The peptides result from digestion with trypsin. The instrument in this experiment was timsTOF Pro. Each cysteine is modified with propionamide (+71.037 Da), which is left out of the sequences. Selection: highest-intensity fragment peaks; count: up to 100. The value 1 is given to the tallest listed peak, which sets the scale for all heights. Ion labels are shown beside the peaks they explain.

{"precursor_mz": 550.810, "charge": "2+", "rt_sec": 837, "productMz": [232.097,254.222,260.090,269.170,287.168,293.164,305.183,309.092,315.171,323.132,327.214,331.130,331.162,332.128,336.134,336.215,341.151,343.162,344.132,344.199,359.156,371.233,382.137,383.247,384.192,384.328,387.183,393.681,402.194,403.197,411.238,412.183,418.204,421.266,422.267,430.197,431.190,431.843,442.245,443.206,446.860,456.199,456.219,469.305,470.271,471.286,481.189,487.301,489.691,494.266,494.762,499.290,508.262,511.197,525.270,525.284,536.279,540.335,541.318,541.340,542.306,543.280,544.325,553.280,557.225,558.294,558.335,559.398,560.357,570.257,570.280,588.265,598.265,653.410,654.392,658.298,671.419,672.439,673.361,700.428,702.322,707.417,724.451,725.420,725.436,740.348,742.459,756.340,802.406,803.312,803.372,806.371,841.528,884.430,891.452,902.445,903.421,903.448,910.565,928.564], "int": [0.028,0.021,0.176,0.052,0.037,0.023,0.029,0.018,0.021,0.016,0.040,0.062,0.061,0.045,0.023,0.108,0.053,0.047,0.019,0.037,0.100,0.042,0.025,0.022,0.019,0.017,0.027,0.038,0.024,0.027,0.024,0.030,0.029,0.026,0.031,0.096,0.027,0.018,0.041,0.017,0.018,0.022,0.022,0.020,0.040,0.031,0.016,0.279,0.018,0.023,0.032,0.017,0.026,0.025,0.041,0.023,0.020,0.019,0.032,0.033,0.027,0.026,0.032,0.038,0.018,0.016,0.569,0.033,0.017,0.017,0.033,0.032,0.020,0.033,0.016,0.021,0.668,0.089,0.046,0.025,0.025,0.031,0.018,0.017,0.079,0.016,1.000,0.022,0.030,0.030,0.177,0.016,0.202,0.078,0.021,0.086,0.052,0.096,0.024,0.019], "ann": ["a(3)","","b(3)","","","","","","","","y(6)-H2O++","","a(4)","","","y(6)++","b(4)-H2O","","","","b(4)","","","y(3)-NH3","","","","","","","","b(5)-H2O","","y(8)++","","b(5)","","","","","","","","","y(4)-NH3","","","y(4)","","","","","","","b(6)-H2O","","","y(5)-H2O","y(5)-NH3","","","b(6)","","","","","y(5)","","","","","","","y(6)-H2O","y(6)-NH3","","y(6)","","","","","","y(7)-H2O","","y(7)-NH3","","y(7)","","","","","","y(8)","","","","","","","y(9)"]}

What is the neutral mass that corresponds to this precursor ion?
1099.605 Da [(m/z − 1.00728) × 2].

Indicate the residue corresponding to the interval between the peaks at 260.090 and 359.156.
A difference of 99.066 is observed; it matches valine (V), residue mass 99.068.

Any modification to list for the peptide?
No reportable modification.

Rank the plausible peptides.
#1 DGSVAIASKPR (99%)

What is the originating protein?
Succinyl-CoA:3-ketoacid coenzyme A transferase 1, mitochondrial (OXCT1, P55809), residues 177 to 187.

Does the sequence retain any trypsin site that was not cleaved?
Zero missed sites.

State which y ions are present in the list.
y4, y5, y6, y7, y8 and y9.